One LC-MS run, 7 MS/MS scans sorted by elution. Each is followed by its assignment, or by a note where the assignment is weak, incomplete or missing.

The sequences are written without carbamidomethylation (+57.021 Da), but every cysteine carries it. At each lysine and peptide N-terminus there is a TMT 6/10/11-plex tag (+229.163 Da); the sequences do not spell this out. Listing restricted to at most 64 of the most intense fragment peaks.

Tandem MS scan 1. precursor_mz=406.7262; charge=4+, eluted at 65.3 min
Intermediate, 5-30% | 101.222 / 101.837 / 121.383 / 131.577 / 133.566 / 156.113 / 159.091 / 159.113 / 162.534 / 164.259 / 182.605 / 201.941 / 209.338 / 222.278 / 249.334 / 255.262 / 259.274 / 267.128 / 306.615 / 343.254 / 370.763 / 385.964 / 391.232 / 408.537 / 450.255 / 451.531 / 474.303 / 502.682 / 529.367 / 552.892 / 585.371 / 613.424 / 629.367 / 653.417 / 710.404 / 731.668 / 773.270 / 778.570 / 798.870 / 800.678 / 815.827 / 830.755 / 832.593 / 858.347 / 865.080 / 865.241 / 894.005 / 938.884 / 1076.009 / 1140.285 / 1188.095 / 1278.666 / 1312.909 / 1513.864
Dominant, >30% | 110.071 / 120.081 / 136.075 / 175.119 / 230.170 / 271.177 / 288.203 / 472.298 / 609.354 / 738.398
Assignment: IEHEHQFSVIR - 0.90
Modified residues: only the fixed ones
Ions assigned:
  110.071 Imm-H
  120.081 Imm-F
  175.119 y1
  609.354 b3
  230.170 cleaved tag
  738.398 b4
  472.298 b2
  288.203 y2
  271.177 y2-NH3
  343.254 b1
  474.303 y4
  710.404 a4

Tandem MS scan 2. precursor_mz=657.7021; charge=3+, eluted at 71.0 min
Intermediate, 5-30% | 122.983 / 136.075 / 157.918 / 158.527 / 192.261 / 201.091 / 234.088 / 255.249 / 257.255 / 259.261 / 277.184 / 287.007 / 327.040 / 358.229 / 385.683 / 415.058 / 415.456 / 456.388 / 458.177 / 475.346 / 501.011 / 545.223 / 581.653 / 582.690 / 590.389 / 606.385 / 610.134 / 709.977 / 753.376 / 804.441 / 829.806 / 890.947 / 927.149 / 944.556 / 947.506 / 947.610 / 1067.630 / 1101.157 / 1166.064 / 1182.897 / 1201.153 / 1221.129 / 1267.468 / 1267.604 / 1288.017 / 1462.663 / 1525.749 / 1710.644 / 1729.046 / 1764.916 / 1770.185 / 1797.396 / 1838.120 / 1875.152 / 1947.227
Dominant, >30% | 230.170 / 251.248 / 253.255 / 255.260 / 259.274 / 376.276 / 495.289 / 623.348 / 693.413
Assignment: QHQVNTNNISMVK - 0.95
Modified residues: only the fixed ones
Ions assigned:
  693.413 y4
  230.170 cleaved tag
  495.289 b2
  623.348 b3
  376.276 y1
  606.385 y3
  358.229 b1
  475.346 y2

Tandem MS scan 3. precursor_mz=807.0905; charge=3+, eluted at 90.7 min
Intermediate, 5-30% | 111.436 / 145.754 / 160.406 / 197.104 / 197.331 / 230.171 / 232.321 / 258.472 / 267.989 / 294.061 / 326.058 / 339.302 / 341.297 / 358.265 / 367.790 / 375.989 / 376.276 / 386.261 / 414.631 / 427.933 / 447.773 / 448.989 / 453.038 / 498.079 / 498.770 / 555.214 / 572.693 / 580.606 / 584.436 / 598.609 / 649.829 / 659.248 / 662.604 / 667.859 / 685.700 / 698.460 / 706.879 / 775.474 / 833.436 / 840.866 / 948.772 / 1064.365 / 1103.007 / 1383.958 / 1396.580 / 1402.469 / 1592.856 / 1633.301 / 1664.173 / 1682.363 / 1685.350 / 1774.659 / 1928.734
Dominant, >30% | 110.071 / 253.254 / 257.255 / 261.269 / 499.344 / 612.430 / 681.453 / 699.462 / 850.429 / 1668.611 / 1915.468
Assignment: GVLISHGNLSSGMSGQCEK - 0.80
Ions assigned:
  699.462 b5
  110.071 Imm-H
  499.344 b3
  612.430 b4
  850.429 y5
  681.453 b5-H2O
  230.171 cleaved tag
  584.436 a4
  386.261 b2
  358.265 a2
  376.276 y1

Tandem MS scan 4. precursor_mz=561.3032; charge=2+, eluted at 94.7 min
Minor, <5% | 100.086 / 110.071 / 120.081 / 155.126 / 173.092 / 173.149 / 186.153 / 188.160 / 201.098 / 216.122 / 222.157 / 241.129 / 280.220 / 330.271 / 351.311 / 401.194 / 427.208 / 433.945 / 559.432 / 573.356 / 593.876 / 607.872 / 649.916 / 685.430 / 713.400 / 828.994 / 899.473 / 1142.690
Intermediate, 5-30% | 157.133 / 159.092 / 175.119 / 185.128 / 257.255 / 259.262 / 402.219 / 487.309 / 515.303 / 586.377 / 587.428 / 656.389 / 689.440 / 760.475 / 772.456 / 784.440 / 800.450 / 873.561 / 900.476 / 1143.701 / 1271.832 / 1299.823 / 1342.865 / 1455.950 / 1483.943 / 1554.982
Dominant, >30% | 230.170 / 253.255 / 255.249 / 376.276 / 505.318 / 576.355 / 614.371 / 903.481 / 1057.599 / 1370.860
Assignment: GDLVWM[Oxidation]R - 0.70
Ions assigned:
  230.170 cleaved tag
  614.371 b4
  772.456 a5
  515.303 b3
  402.219 b2
  159.092 Imm-W
  175.119 y1
  656.389 y5-CH4SO
  586.377 a4
  800.450 b5
  487.309 a3
Probably mixed in: KPKEEAIALAEK/4 at m/z 561.61, with y1 376.276, y2 505.318, y3 576.355, y4 689.440, y5 760.475, y6 873.561, b5 1299.823, b6 1370.860, b7 1483.943, b8 1554.982

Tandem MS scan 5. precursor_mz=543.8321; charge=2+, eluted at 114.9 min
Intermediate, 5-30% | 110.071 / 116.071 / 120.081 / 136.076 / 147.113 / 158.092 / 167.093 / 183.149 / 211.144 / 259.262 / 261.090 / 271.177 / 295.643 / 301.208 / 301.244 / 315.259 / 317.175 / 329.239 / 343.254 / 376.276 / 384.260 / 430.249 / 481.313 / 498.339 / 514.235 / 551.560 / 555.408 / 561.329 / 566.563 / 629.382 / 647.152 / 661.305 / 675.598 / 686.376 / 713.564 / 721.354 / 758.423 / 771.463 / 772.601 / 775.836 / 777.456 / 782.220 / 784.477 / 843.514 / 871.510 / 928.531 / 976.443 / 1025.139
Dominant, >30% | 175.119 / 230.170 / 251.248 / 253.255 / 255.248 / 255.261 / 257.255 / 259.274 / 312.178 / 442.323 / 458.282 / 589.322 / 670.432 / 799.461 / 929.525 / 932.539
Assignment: VEMPLIR - 0.85
Modified residues: only the fixed ones
Ions assigned:
  589.322 b3
  230.170 cleaved tag
  175.119 y1
  799.461 b5
  458.282 b2
  686.376 b4
  758.423 y6
  561.329 a3
  771.463 a5
  629.382 y5
  329.239 b1
  481.313 y4-NH3
  498.339 y4
  301.244 a1
  271.177 y2-NH3
  384.260 y3-NH3
  158.092 y1-NH3
Probably mixed in: IVLDNSVFSDHR/3 at m/z 544.30, with y2 312.178, b2 442.323, y4 514.235, b3 555.408, y5 661.305, b4 670.432, b5 784.477, b6 871.510

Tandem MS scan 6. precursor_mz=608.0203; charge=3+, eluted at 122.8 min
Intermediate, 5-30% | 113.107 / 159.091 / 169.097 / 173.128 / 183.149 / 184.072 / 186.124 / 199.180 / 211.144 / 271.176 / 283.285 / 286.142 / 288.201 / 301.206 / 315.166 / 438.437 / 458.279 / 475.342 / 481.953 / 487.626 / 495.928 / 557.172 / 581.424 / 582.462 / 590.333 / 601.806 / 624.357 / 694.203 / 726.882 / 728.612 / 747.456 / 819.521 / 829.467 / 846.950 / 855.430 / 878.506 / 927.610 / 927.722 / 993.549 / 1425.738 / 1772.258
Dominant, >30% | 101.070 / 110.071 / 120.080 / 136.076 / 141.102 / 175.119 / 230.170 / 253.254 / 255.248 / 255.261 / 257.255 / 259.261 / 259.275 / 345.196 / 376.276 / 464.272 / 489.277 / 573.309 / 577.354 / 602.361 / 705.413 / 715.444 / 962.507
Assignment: AYIQQEIANSVK - 0.90
Modified residues: only the fixed ones
Ions assigned:
  230.170 cleaved tag
  376.276 y1
  577.354 b3
  136.076 Imm-Y
  464.272 b2
  705.413 b4
  101.070 Imm-Q
  962.507 b6
  747.456 y5
  301.206 b1
  475.342 y2

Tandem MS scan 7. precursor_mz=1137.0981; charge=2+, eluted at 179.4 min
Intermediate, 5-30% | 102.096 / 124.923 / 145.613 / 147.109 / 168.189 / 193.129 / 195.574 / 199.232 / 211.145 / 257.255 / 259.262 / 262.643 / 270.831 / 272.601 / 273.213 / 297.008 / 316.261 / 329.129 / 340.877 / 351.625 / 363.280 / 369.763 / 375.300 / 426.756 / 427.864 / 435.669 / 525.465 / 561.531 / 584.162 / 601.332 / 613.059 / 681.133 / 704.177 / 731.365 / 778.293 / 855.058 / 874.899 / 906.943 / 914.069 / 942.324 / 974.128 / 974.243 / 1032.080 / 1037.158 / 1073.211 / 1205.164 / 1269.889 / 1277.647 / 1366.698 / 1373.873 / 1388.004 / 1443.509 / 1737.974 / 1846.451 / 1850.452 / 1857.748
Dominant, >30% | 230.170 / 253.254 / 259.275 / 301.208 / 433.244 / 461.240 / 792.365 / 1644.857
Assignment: ACPAPLLSTLIDGCLETGR - 0.50
Ions assigned:
  792.365 y7
  230.170 cleaved tag
  433.244 a2
  301.208 b1
  461.240 b2
  1644.857 y15
  273.213 a1
  329.129 int(CPA)

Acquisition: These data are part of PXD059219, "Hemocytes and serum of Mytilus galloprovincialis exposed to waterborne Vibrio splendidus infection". The origin of the sample is Mytilus galloprovincialis. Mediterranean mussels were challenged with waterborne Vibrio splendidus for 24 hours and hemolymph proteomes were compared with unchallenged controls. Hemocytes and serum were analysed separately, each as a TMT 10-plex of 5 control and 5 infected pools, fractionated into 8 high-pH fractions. Sample conditions: run type: fraction series; material: hemocytes; tmt mix: 5 control and 5 Vibrio splendidus infected pools; fraction: high pH fraction 6. Proteolysis: trypsin. Acquisition was done on LTQ Orbitrap Elite.